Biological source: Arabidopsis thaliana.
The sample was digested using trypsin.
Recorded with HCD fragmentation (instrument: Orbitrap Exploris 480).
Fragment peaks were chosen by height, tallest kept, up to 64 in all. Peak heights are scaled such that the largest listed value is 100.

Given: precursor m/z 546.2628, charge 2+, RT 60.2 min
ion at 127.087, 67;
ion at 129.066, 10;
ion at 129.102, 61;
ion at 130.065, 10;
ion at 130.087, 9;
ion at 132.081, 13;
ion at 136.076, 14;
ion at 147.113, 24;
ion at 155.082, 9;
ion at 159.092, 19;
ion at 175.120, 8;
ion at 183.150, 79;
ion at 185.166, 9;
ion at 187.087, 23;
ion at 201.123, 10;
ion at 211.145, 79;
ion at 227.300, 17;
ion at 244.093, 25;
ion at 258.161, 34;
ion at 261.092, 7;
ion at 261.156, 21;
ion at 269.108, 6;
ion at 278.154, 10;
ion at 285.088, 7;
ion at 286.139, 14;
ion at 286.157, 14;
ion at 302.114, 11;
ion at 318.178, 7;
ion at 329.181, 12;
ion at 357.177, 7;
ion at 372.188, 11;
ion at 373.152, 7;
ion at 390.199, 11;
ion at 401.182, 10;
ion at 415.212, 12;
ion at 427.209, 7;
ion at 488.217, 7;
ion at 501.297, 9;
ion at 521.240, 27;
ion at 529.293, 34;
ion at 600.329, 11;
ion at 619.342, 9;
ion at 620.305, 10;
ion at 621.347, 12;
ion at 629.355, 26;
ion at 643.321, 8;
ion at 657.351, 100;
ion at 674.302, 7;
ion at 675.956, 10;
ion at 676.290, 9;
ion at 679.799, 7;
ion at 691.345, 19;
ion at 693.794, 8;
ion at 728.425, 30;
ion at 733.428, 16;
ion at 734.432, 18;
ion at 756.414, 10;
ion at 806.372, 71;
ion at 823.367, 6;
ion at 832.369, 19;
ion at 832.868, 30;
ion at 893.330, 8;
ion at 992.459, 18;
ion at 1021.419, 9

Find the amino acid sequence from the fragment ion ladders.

In neutral form, the 2+ precursor at m/z 546.2628 has a mass of 1090.511 Da.

y-ion ladder, read starting at the C-terminus, from H2O plus a proton (19.018):
y1 147.113: +128.095 = K
y2 261.156: +114.043 = N
y3 390.199: +129.043 = E
y4 521.240: +131.041 = M
y5 620.305: +99.065 = V
y6 691.345: +71.040 = A
y7 806.372: +115.027 = D
y8 992.459: +186.087 = W
From: last y ion; to: whole peptide (MH+); difference: 99.06 = V

The b ions, taken from the N-terminus, build up from a proton (1.007):
b2 286.157: +285.150 = a gap consistent with E + R, or V + W
b3 401.182: +115.025 = D

The peptide VWDAVMENK is the match, with a theoretical mass of 1090.512 Da.

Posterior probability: 99%
Peak labels: 147.113 (y1); 261.156 (y2); 390.199 (y3); 521.240 (y4); 620.305 (y5); 691.345 (y6); 806.372 (y7); 992.459 (y8); 286.157 (b2); 401.182 (b3); 129.102 (y1-H2O); 130.087 (y1-NH3); 372.188 (y3-H2O); 488.217 (y8-NH3^2); 258.161 (a2); 286.139 (internal DAV); 373.152 (internal WDA); 159.092 (imm(W))